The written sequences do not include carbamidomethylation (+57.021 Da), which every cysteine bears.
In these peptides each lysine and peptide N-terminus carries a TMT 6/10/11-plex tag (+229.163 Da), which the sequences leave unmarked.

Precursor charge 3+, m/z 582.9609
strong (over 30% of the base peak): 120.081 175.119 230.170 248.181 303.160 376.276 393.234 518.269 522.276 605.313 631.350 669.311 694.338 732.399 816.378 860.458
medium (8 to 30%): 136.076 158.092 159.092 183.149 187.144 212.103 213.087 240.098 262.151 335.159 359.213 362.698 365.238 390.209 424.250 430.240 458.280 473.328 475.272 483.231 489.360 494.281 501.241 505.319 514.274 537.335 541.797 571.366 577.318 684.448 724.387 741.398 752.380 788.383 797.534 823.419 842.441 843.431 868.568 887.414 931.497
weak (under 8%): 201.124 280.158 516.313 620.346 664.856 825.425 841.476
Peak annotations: 175.119 [y1 +R], 262.151 [y2 +S], 390.209 [y3 +Q], 518.269 [y4 +Q], 631.350 [y5 +L], 732.399 [y6 +T], 860.458 [y7 +Q], 931.497 [y8 +A], 393.234 [b1 +Y], 522.276 [b2 +E], 669.311 [b3 +M[+15.9949]], 816.378 [b4 +F], 887.414 [b5 +A], 158.092 [y1-NH3], 501.241 [y4-NH3], 842.441 [y7-H2O], 843.431 [y7-NH3], 605.313 [b3-CH4SO], 752.380 [b4-CH4SO], 823.419 [b5-CH4SO], 365.238 [a1], 494.281 [a2], 788.383 [a4], 120.081 [F immonium], 136.076 [Y immonium], 230.170 [whole tag]
Best candidate: YEM[+15.9949]FAQTLQQSR (99%)
Chemical formula: C73[13C]4H120N19[15N]O24S
Precursor error: -0.1 ppm
Cleavages seen: 11 of 11
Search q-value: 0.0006
Precursor neutral mass: 1745.861 Da
Residues the ladder does not order: none

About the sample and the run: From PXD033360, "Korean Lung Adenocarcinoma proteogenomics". Sampled organism(s): Homo sapiens. Sample conditions: material: lung tissue; clinical group: never-smoker lung adenocarcinoma without EGFR or ALK alteration; extract: tryptic peptides, high-pH reversed-phase fraction, global proteome; fraction: 23. Enzyme: trypsin. Acquired on Q Exactive with HCD.